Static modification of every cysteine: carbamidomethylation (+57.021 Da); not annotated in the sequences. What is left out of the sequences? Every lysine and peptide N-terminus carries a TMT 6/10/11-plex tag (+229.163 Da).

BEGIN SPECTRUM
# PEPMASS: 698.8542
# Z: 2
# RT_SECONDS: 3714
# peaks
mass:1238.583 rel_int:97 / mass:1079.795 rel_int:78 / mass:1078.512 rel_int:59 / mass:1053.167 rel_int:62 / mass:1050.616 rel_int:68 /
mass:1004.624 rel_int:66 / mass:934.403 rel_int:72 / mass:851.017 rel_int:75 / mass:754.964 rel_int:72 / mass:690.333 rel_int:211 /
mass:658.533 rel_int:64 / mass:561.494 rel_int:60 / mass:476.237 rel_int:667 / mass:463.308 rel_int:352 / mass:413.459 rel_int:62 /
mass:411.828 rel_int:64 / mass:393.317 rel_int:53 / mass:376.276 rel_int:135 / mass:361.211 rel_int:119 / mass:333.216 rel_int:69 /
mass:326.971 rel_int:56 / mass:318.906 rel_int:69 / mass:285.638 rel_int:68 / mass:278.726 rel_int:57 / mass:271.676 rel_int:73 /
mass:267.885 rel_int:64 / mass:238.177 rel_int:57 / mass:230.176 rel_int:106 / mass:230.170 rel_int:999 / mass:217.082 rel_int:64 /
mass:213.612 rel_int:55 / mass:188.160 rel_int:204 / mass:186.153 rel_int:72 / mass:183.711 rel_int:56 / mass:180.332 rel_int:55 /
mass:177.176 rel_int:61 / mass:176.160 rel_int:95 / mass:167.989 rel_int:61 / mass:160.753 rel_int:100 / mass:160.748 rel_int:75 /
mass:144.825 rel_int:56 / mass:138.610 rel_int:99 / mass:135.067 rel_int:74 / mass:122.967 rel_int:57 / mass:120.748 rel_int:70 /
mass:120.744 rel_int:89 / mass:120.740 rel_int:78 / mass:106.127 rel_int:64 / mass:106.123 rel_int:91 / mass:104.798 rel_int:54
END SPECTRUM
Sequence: MDVDEDSK
Certainty: 99%
Elemental formula: C52[13C]8H99N11[15N]2O22S; Error: -1.4 ppm; Share of listed intensity explained: 46%; Bonds covered: 5 of 7; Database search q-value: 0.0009; Source protein: 26S proteasome non-ATPase regulatory subunit 1 (Rpn2, Q9V3P6); Protein's organism: Drosophila melanogaster; Order not fixed by the main ion series: V3-D4, E5-D6
Peak annotations: y(1) 376.276 | y(2) 463.308 | b(1) 361.211 | b(2) 476.237 | b(4) 690.333 | b(6) 934.403 | a(1) 333.216 | tag ion 230.170

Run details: This sample is of Drosophila melanogaster origin. The sample was digested using trypsin. Precursors were fragmented using HCD.